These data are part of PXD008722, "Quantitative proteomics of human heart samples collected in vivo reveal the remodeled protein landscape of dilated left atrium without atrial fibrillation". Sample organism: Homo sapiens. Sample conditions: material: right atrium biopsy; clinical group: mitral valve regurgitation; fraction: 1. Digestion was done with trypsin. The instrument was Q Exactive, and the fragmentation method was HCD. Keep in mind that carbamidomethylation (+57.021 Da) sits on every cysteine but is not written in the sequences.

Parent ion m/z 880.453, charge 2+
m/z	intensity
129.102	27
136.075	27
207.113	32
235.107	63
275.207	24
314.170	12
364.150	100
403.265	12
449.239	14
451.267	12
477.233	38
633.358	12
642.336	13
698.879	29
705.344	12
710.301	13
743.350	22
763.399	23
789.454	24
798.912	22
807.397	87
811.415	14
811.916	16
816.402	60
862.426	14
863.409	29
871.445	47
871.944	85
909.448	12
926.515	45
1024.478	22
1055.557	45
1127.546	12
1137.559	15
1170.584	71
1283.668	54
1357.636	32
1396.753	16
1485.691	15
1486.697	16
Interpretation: YAELLDEHRTEQKK [0.99]
PTMs: none
Explained intensity: 83%
Protein: Beta-taxilin (TXLNB, Q8N3L3)
Residues: 169-182
Precursor neutral mass: 1758.891 Da
Fragment annotation: 129.10: y1-H2O; 136.08: imm. Y; 207.11: a2; 235.11: b2; 275.21: y2; 314.17: AEL internal; 364.15: b3; 403.27: y3; 449.24: a4; 477.23: b4; 633.36: y5; 642.34: y10^2+; 698.88: y11^2+; 705.34: b6; 743.35: b12^2+; 763.40: y12^2+; 789.45: y6; 798.91: y13^2+; 807.40: b13^2+; 871.45: parent-H2O^2+; 871.94: parent-NH3^2+; 926.52: y7; 1055.56: y8; 1127.55: b9; 1170.58: y9; 1283.67: y10; 1357.64: b11; 1396.75: y11; 1485.69: b12; 1486.70: b12 isotope